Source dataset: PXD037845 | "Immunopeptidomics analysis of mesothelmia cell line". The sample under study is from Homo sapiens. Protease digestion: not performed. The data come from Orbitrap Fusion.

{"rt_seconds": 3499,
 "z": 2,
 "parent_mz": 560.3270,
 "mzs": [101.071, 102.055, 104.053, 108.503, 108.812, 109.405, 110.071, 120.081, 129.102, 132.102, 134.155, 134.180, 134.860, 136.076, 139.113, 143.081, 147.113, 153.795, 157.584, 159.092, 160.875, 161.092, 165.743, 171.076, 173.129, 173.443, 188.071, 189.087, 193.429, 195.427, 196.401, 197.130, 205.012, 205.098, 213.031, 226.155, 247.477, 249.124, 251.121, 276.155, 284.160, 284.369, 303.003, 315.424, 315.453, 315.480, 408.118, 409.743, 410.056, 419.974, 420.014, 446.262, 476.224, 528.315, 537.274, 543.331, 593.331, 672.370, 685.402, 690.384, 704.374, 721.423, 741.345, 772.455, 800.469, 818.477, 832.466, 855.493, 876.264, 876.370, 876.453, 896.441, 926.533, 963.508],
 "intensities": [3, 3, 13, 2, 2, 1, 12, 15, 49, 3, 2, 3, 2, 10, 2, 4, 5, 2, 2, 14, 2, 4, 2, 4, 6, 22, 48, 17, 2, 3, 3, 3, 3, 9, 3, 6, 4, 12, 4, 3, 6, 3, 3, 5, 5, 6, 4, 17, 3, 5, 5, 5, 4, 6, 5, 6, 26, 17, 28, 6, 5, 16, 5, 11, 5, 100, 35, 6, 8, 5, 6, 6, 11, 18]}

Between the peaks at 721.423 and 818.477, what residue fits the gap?
For a gap of 97.054, the match is proline (P), with residue mass 97.053.

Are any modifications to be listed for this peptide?
None.

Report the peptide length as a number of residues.
Residues: 10.

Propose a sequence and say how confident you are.
1. STIPKFGIEK | 99%

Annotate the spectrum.
| m/z | ion |
|---|---|
| 818.477 | y7 |
| 129.102 | y1-H2O |
| 593.331 | y5 |
| 409.743 | y7²⁺ |
| 672.370 | PKFGIE internal |
| 189.087 | b2 |
| 721.423 | y6 |
| 120.081 | imm(F) |
| 543.331 | PKFGI internal |
| 284.160 | b3-H2O |
| 800.469 | y7-H2O |
| 446.262 | y4 |
| 147.113 | y1 |
| 171.076 | b2-H2O |
| 161.092 | a2 |
| 276.155 | y2 |
| 102.055 | imm(E) |